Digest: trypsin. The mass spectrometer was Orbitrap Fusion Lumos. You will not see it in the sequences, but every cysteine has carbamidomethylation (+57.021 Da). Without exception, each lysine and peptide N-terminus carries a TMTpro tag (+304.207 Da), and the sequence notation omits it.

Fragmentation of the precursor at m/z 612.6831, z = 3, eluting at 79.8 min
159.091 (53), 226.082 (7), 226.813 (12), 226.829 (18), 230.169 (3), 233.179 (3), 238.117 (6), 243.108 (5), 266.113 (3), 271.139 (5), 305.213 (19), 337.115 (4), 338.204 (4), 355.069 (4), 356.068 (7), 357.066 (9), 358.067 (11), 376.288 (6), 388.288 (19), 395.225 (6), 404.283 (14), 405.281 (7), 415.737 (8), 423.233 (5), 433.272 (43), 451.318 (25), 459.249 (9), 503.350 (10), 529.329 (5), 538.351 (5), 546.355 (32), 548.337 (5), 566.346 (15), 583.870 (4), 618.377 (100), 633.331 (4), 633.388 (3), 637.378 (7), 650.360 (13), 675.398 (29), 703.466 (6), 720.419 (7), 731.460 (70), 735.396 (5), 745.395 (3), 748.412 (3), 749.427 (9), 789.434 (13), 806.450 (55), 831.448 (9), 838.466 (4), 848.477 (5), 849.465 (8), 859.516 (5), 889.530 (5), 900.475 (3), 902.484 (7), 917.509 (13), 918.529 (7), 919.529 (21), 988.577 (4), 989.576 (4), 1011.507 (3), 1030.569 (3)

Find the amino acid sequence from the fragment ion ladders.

The precursor at m/z 612.6831, charge 3+, has a neutral mass of 1835.027 Da.

y series, read from the C-terminus, starting from water plus a proton (19.018):
y? 423.233: +404.215 = a gap that this step does not resolve
y? 650.360: +227.127 = a mass that would fit A + R, or L/I + N, or Q + V
y? 749.427: +99.067 = V
y? 806.450: +57.023 = G
y? 919.529: +113.079 = L/I
Mass difference, last y ion to MH+: 916.51 = a gap that this step does not resolve

The b ions, taken from the N-terminus, build up from a proton (1.007):
b1 433.272: +432.265 = Q with the terminal +304.21
b2 546.355: +113.083 = L/I
b3 675.398: +129.043 = E
b4 789.434: +114.036 = N

b 789.434 plus y 919.529 differs from the neutral mass plus two protons by 128.08 = Q

The steps fix QLENQLGV[gap 227.127][gap 404.215], where a mass stands for residues that they leave open. Read L as L or I.

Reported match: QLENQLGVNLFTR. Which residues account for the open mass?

NL weighs 227.127, for the gap of 227.127.
FTR weighs 404.217, for the gap of 404.215.
Its calculated mass is 1835.023 Da, and the precursor gives 1835.027.

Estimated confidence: confident, 99%
Ions assigned: 271.139 (int GVN), 305.213 (whole tag), 405.281 (a1), 423.233 (y3), 433.272 (b1), 529.329 (b2-NH3), 546.355 (b2), 633.331 (y5-NH3), 650.360 (y5), 675.398 (b3), 749.427 (y6), 789.434 (b4), 806.450 (y7), 900.475 (b5-NH3), 919.529 (y8)